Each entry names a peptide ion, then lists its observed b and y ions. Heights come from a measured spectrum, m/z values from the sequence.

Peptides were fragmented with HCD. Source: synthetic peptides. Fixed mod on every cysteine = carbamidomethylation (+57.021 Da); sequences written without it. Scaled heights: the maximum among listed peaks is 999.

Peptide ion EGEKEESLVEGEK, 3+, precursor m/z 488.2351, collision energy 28
147.113	178	y1
187.071	73	b2
281.148	181	y5^2
333.177	296	y3
337.690	72	y6^2
444.209	289	b4
462.219	779	y4
561.288	999	y5
565.764	111	b10^2
674.372	215	y6
761.404	123	y7
789.326	79	b7
902.410	54	b8

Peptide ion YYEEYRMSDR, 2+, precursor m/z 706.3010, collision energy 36
175.119	999	y1
290.146	46	y2
327.134	253	b2
332.663	17	y5^2
377.178	102	y3
414.195	395	y6^2
456.177	88	b3
478.716	230	y7^2
508.218	213	y4
543.238	79	y8^2
585.219	66	b4
624.769	120	y9^2
904.384	77	b6
1035.424	16	b7
1237.483	351	b9

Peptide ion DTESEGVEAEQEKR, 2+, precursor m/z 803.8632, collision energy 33
175.119	194	y1
217.082	436	b2
303.214	197	y2
346.124	228	b3
523.267	179	y9^2
560.315	157	y4
760.395	508	y6
889.437	962	y7
988.506	252	y8
1045.527	999	y9
1174.570	167	y10
1261.602	263	y11